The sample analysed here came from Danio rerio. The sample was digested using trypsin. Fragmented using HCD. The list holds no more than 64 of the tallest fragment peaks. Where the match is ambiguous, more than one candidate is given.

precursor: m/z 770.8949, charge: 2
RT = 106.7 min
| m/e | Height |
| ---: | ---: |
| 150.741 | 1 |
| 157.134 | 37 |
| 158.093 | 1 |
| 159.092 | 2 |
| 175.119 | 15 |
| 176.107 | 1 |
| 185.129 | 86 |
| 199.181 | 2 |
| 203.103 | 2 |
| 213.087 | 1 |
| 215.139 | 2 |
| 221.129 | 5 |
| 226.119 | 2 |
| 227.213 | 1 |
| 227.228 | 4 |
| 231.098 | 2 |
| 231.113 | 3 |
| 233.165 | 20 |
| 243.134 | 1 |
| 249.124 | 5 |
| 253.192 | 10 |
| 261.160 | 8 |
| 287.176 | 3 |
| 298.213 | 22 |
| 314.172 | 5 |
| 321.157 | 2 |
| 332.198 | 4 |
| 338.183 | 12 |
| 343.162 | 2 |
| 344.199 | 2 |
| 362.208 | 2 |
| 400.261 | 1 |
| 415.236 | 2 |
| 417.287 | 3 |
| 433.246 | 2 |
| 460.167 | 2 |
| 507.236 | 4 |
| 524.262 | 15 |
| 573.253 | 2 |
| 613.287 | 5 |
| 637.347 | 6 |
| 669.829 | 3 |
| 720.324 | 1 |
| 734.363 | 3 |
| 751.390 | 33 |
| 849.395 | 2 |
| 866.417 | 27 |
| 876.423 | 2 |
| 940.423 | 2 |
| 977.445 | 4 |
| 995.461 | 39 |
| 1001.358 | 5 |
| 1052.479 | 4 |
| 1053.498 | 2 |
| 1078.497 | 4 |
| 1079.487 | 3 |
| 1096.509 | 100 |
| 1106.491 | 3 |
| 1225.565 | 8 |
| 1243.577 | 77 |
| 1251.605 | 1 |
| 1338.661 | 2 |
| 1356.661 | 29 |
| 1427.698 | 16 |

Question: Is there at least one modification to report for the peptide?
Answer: Modifications to report: none.

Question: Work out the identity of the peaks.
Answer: 175.12 y1, 338.18 y2, 524.26 y3, 637.35 y4, 751.39 y5, 866.42 y6, 995.46 y7, 1096.51 y8, 1243.58 y9, 1356.66 y10, 1427.70 y11, 185.13 b2, 298.21 b3, 158.09 y1-NH3, 321.16 y2-NH3, 507.24 y3-NH3, 734.36 y5-NH3, 849.40 y6-NH3, 977.45 y7-H2O, 1078.50 y8-H2O, 1079.49 y8-NH3, 1225.57 y9-H2O, 613.29 y9-H2O(2+), 1338.66 y10-H2O, 669.83 y10-H2O(2+), 157.13 a2, 203.10 internal TE-CO, 213.09 internal TE-H2O, 221.13 internal FT-CO, 231.10 internal TE, 231.11 internal FT-H2O, 233.17 internal LF-CO, 249.12 internal FT, 261.16 internal LF, 332.20 internal ALF, 343.16 internal DNL, 344.20 internal LFT-H2O, 362.21 internal LFT, 433.25 internal ALFT, 460.17 internal TEDN, 159.09 imm(W)

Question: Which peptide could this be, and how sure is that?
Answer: IALFTEDNLWYR
Estimated probability: 99%

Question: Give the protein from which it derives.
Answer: Tudor domain-containing 6 (tdrd6, F1R237), residues 1493 to 1504; it is shared, with other genes numbering 1.

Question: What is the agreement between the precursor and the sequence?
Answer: Theoretical m/z 770.8934; mass error +2.0 ppm.